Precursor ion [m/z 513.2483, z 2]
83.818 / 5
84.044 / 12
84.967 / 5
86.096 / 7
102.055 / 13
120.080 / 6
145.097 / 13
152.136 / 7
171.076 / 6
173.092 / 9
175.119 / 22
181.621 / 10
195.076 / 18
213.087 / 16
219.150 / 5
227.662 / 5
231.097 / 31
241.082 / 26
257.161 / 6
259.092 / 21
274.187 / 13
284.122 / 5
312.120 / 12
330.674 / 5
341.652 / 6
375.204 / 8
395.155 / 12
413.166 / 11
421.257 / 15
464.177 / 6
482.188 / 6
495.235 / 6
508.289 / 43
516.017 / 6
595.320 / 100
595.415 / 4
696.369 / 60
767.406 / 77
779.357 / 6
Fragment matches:
y1+	175.119
y2+	274.187
y3+	421.257
y4+	508.289
y5+	595.320
y6+	696.369
y7+	767.406
b2+	259.092
y2-NH3+	257.161
y7-H2O++	375.204
b2-H2O+	241.082
b3-H2O+	312.120
b4-H2O+	413.166
a1+	102.055
a2+	231.097
internal-AT-CO	145.097
internal-AT	173.092
imm. E-H2O	84.044
imm. F	120.080
Sequence: EEATSSFVR - 99%
Chemical formula: C43H68N12O17 | Monoisotopic mass: 1024.4825 Da | Precursor error: -0.5 ppm | Explained intensity: 77% | Bond coverage: 7 of 8 | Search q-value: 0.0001 | Neutral mass: 1024.482 Da | Specificity: one end was not made by the enzyme

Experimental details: This one is from Arabidopsis thaliana. Sample details: genotype: DCS1 overexpression (YFP tag); treatment: immunoprecipitation bait DCS1 (YFP tag). The sample was digested using trypsin. The mass spectrometer used was Orbitrap Fusion, with HCD as the fragmentation method.